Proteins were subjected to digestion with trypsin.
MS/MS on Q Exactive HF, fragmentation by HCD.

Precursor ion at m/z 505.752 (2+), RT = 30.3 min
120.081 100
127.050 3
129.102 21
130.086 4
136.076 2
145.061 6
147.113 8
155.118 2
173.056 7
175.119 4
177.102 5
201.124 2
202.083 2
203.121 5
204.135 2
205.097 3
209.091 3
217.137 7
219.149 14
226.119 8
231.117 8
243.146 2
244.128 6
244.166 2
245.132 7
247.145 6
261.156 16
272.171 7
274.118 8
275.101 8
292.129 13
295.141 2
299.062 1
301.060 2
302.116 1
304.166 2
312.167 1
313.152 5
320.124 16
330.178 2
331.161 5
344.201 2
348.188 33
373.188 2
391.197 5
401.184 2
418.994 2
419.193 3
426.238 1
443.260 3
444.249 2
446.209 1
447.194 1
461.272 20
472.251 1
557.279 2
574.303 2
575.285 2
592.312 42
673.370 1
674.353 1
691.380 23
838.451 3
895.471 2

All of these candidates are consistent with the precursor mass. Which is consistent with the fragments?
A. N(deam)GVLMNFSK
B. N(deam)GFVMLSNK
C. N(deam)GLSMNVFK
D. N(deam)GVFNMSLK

B, peptide N(deam)GFVMLSNK. In terms of matched b and y ions, the counts are 4 for A, 11 for B, 4 for C and 6 for D.

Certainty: 99%
Fragment annotation:
m/z 147.113: y1+
m/z 261.156: y2+
m/z 348.188: y3+
m/z 461.272: y4+
m/z 592.312: y5+
m/z 691.380: y6+
m/z 838.451: y7+
m/z 895.471: y8+
m/z 173.056: b2+
m/z 320.124: b3+
m/z 419.193: b4+
m/z 129.102: y1-H2O+
m/z 130.086: y1-NH3+
m/z 243.146: y2-H2O+
m/z 244.128: y2-NH3+
m/z 330.178: y3-H2O+
m/z 331.161: y3-NH3+
m/z 443.260: y4-H2O+
m/z 444.249: y4-NH3+
m/z 574.303: y5-H2O+
m/z 575.285: y5-NH3+
m/z 673.370: y6-H2O+
m/z 674.353: y6-NH3+
m/z 302.116: b3-H2O+
m/z 401.184: b4-H2O+
m/z 145.061: a2+
m/z 292.129: a3+
m/z 391.197: a4+
m/z 177.102: int GF-CO
m/z 201.124: int LS
m/z 202.083: int SN
m/z 203.121: int VM-CO
m/z 205.097: int GF
m/z 217.137: int ML-CO
m/z 219.149: int FV-CO
m/z 231.117: int VM
m/z 245.132: int ML
m/z 247.145: int FV
m/z 304.166: int GFV
m/z 344.201: int VML
m/z 446.209: int MLSN
m/z 120.081: imm F